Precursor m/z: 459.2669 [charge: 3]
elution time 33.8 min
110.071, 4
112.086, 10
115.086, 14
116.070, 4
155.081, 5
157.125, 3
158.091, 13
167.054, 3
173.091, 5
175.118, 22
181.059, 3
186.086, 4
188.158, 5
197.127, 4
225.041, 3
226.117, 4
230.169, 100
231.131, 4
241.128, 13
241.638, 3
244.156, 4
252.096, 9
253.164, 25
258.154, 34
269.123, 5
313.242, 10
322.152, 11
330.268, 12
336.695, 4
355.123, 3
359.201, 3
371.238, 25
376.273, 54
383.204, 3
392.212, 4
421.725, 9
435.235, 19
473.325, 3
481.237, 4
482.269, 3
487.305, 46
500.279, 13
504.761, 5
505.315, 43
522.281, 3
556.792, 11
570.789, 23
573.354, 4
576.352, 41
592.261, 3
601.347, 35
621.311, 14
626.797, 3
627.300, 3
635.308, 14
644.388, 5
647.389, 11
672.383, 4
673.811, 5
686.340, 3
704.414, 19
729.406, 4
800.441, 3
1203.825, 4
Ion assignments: tag ion (230.169), b2 2+ (244.156), y2 2+ (253.164), a1 (330.268), b4 2+ (336.695), y1 (376.273), b6-NH3 2+ (392.212), b2 (487.305), y2 (505.315), a3 (573.354), y3 (576.352), b3 (601.347), a4 (644.388), y4 (647.389), b4 (672.383), y5 (704.414), b5 (729.406), b6 (800.441)
Assignment: K[TMT6plex]ENAGAAEK[TMT6plex]
Confidence in the match: highly likely, 95%
Runners-up: -
Chemical formula: C53[13C]8H104N14[15N]2O19 | Intensity explained: 53% | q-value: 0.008 | Measured neutral mass: 1374.779 Da

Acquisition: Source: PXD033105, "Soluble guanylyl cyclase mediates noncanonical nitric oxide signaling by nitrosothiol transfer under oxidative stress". Species in the dataset: Mus musculus and Rattus norvegicus. The study asks how soluble guanylyl cyclase (GC1) alpha subunit transfers nitrosothiols to other proteins (transnitrosation) under oxidative stress, including to oxidized thioredoxin 1 and RhoA. Cysteine S-nitrosation targets were identified by TMT-labelled quantitative proteomics with biotin-switch enrichment of modified peptides. Digestion protease: trypsin. Acquisition instrument: Q Exactive HF.